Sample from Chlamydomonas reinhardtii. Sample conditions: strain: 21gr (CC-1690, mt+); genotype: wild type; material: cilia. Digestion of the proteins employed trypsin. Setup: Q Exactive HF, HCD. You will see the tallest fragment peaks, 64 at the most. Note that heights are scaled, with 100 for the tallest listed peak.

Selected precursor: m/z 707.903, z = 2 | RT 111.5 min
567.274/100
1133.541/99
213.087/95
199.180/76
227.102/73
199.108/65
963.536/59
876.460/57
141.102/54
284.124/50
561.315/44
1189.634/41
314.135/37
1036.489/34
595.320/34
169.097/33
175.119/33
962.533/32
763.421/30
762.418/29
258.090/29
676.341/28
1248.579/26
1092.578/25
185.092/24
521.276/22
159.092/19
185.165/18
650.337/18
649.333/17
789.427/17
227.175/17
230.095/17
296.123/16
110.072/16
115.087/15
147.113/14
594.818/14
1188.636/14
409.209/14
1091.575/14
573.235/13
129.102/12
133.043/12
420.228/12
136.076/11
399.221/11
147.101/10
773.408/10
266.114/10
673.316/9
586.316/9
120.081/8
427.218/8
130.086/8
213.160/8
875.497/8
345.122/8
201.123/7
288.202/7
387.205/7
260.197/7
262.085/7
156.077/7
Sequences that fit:
#1 IIPESILQTC(+57.02)IK | near certain
PTMs: carbamidomethylation on C10 | Molecular formula: C63H111N15O19S | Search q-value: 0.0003 | Peptide ends: one end was not made by the enzyme
Peak assignments: y1-H2O at 129.102 | y1-NH3 at 130.086 | imm(C(cam)) at 133.043 | y1 at 147.113 | a2 at 199.180 | b2 at 227.175 | y2 at 260.197 | y3 at 420.228 | y4 at 521.276 | y10^2 at 594.818 | y5 at 649.333 | y6 at 762.418 | y7 at 875.497 | y8 at 962.533 | y9 at 1091.575 | y10 at 1188.636